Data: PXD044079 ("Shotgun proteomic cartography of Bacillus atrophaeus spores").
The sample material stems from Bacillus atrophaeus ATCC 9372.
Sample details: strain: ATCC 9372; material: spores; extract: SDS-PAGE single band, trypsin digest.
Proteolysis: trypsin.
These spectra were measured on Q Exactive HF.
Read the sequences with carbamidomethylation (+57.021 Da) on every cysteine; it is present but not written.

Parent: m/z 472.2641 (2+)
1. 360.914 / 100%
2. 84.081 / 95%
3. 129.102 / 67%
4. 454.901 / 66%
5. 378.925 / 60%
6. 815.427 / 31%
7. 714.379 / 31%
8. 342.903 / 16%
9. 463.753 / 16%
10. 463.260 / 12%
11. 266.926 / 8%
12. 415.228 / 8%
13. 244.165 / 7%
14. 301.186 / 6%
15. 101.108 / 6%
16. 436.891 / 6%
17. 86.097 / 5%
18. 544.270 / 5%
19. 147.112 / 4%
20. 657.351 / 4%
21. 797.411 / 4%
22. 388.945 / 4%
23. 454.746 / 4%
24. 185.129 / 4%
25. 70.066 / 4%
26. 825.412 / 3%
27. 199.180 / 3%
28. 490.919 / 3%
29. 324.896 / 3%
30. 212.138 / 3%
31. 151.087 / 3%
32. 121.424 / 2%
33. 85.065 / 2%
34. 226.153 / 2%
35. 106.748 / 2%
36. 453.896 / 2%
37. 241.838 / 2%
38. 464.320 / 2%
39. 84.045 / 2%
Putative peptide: KTGLENGPK
Probability correct: 0.99
Competing matches: none
Modifications: none
Peaks accounted for: 147.11 y1 | 244.17 y2 | 301.19 y3 | 415.23 y4 | 544.27 y5 | 657.35 y6 | 714.38 y7 | 815.43 y8 | 797.41 b8 | 129.10 y1-H2O | 226.15 y2-H2O | 212.14 b2-H2O | 101.11 a1 | 463.26 parent-H2O(2+) | 463.75 parent-NH3(2+) | 70.07 Imm-P | 84.05 Imm-E-H2O | 84.08 Imm-K-NH3 | 86.10 Imm-L/I